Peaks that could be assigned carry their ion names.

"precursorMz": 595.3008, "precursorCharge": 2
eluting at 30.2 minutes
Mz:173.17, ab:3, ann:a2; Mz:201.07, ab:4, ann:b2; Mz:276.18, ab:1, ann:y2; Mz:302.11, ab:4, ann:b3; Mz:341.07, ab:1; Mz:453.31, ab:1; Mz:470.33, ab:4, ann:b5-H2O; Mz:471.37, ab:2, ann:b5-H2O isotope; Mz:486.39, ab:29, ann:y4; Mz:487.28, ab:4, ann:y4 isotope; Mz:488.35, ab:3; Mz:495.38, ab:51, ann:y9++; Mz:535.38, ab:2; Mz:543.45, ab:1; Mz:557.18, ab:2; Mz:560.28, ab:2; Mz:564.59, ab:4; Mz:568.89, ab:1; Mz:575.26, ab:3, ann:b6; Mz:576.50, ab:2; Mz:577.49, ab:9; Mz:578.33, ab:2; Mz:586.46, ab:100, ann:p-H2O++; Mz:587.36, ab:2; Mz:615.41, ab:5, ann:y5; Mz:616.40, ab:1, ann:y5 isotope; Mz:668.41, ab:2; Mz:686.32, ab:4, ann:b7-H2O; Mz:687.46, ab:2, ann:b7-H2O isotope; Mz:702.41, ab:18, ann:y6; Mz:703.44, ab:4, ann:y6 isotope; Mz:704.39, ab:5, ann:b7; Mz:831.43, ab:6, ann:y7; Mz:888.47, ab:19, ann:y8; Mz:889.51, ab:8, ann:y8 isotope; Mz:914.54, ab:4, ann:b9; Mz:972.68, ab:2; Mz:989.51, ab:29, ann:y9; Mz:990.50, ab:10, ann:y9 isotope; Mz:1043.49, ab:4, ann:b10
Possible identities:
1) SLTGESEPIEK (prob. 99%)
Modifications: none | Formula: C50H84N12O21 | Calculated mass: 1188.5874 Da | Mass error: -0.3 ppm | Explained intensity: 90% | Backbone bonds with an ion: 8 of 10 | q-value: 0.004 | Measured neutral mass: 1188.587 Da | Termini: one end was not made by the enzyme | Stretches of unproven order: S1-L2, P8-I9

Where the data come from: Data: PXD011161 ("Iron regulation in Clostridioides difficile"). The sample material stems from Clostridioides difficile 050-P50-2011. Recorded for this sample: material: cells (cytoplasmic proteome); genotype: wild type; treatment: high iron; dose: 15 µM iron; time: exponential growth phase; medium: Clostridium difficile minimal medium (CDMM). Protease for the digest: trypsin. Instrument: LTQ Orbitrap Elite (fragmentation by CID). Fragment m/z values are accurate only to about 0.5.